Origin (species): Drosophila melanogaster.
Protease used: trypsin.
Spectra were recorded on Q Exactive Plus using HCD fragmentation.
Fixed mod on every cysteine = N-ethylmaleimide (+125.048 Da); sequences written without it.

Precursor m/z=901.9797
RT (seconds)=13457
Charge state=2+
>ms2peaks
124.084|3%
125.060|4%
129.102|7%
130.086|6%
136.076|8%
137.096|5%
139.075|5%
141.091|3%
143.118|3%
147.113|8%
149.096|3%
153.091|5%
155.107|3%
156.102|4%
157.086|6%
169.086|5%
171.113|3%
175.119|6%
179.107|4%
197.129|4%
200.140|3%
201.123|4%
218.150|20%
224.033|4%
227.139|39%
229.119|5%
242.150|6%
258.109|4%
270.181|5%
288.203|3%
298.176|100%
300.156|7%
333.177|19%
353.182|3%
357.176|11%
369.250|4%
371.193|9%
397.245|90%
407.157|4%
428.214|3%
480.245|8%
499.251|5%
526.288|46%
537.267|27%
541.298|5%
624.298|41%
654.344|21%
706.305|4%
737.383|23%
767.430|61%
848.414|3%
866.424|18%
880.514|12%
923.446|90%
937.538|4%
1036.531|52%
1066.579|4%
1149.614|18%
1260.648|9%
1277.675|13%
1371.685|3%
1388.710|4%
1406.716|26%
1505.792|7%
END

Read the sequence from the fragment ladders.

With m/z 901.9797 and charge 2+, the precursor has a neutral mass of 1801.945 Da.

With water plus a proton (19.018) as the starting point, the y ladder from the C-terminus reads:
y1 147.113: +128.095 = K
y2 218.150: +71.037 = A
y3 333.177: +115.027 = D
y4 480.245: +147.068 = F
y5 537.267: +57.022 = G
y6 624.298: +87.031 = S
y7 737.383: +113.085 = L/I
y8 866.424: +129.041 = E
y9 923.446: +57.022 = G
y10 1036.531: +113.085 = L/I
y11 1149.614: +113.083 = L/I
y12 1277.675: +128.061 = Q
y13 1406.716: +129.041 = E
y14 1505.792: +99.076 = V
Spacing between the final y ion and MH+: 297.16 = an unresolved gap

The b ions, taken from the N-terminus, build up from a proton (1.007):
b1 156.102: +155.095 = L/I with the terminal +42.01
b2 227.139: +71.037 = A
b3 298.176: +71.037 = A
b4 397.245: +99.069 = V
b5 526.288: +129.043 = E
b6 654.344: +128.056 = Q
b7 767.430: +113.086 = L/I
b8 880.514: +113.084 = L/I
b9 937.538: +57.024 = G
b10 1066.579: +129.041 = E

The peptide assignment is [+42.0106]-LAAVEQLLGEISGFDAK, for which the calculated mass is 1801.946 Da. The mass differences alone cannot distinguish L from I.

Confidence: 0.90
Annotation: 129.102: y1-H2O+; 130.086: y1-NH3+; 143.118: int. AV-CO; 147.113: y1+; 156.102: b1+; 171.113: int. AV; 200.140: y2-H2O+; 201.123: y2-NH3+; 218.150: y2+; 227.139: b2+; 229.119: int. VE; 242.150: int. QL; 258.109: int. EQ; 270.181: a3+; 298.176: b3+; 300.156: int. AVE; 333.177: y3+; 353.182: int. EQL-H2O; 357.176: int. VEQ; 369.250: a4+; 371.193: int. EQL; 397.245: b4+; 407.157: int. SGFD; 428.214: int. AVEQ; 480.245: y4+; 526.288: b5+; 537.267: y5+; 624.298: y6+; 654.344: b6+; 737.383: y7+; 767.430: b7+; 848.414: y8-H2O+; 866.424: y8+; 880.514: b8+; 923.446: y9+; 937.538: b9+; 1036.531: y10+; 1066.579: b10+; 1149.614: y11+; 1260.648: y12-NH3+; 1277.675: y12+; 1388.710: y13-H2O+; 1406.716: y13+; 1505.792: y14+